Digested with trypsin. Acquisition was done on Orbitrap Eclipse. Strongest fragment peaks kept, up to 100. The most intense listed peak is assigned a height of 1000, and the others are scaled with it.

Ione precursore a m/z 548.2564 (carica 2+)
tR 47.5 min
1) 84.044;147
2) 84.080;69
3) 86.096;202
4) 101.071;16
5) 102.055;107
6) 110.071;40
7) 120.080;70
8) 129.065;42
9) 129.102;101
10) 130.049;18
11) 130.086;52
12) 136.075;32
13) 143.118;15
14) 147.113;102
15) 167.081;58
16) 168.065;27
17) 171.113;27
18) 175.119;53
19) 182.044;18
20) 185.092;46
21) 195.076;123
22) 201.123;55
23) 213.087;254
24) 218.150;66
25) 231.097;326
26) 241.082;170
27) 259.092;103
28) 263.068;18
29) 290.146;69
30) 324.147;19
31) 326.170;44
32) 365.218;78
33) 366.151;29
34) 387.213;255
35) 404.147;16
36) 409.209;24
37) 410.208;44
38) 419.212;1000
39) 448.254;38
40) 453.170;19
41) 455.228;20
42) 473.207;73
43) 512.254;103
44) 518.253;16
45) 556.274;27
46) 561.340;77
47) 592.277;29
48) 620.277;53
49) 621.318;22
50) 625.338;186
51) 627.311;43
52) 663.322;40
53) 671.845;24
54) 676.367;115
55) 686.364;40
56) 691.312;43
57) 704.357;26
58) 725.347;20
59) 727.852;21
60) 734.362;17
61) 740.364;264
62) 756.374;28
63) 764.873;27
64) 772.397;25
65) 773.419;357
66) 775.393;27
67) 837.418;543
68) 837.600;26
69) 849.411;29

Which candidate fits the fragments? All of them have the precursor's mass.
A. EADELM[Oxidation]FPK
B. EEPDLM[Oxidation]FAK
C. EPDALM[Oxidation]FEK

B, that is, EEPDLM[Oxidation]FAK. How many b and y ions does each candidate match? 1 for A, 9 for B and 1 for C.

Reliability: 99%
Peak labels: 147.113 is y1, 218.150 is y2, 365.218 is y3, 512.254 is y4, 625.338 is y5, 740.364 is y6, 837.418 is y7, 419.212 is y7 2+, 259.092 is b2, 129.102 is y1-H2O, 130.086 is y1-NH3, 201.123 is y2-NH3, 448.254 is y4-CH4SO, 561.340 is y5-CH4SO, 676.367 is y6-CH4SO, 773.419 is y7-CH4SO, 387.213 is y7-CH4SO 2+, 410.208 is y7-H2O 2+, 241.082 is b2-H2O, 102.055 is a1, 231.097 is a2, 185.092 is int(PD-CO), 213.087 is int(PD), 326.170 is int(PDL), 366.151 is int(M[Oxidation]FA), 473.207 is int(PDLM[Oxidation]), 620.277 is int(PDLM[Oxidation]F), 691.312 is int(PDLM[Oxidation]FA), 84.044 is immonium E-H2O, 84.080 is immonium K-NH3, 86.096 is immonium L/I, 120.080 is immonium F